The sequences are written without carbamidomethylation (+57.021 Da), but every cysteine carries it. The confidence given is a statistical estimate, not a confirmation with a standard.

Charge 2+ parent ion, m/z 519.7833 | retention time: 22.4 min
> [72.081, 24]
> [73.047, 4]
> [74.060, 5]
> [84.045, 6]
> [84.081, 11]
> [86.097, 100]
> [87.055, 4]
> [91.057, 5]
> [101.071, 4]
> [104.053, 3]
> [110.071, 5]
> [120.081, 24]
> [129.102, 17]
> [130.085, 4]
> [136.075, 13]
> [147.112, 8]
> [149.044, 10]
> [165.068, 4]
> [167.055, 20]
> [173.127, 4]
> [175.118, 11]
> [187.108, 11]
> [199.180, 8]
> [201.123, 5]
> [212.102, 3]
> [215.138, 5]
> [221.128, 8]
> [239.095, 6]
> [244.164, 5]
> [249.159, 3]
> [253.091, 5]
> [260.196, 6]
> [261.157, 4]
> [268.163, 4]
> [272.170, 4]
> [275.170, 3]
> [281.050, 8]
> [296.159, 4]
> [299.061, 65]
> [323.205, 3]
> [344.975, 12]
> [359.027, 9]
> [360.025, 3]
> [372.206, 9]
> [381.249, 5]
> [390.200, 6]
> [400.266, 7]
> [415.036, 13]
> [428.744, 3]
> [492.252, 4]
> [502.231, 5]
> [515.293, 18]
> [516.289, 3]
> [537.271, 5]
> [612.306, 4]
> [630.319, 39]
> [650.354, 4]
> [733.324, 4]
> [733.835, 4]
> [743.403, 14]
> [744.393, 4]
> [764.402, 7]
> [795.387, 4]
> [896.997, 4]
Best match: [-17.0265]-QALIDDRPK (high)
PTMs: cyclisation to pyroglutamate on the N-terminus; Molecular formula: C45H75N13O15; Monoisotopic mass: 1037.5506 Da; Precursor error: +1.4 ppm; Bonds covered: 7 of 8; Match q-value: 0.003; Observed mass: 1037.552 Da
What each peak is: imm. L/I (86.10) | y(5) (630.32) | y(4) (515.29) | y(1)-18 (129.10) | y(6) (743.40) | imm. K-17 (84.08) | y(6)^2 (372.21) | y(1) (147.11) | y(3) (400.27) | a(1) (84.05) | y(2) (244.16) | b(3) (296.16) | imm. Q (101.07) | a(3) (268.16) | b(7) (795.39) | b(2)-18 (165.07) | y(5)-18 (612.31) | y(1)-17 (130.09) | y(7)^2 (428.74)

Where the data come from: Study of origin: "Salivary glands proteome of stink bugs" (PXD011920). Conditions of this sample: material: salivary glands (mature females); extract: soluble protein, trypsin digest. Digestion was done with trypsin. Instrument = Q Exactive Plus.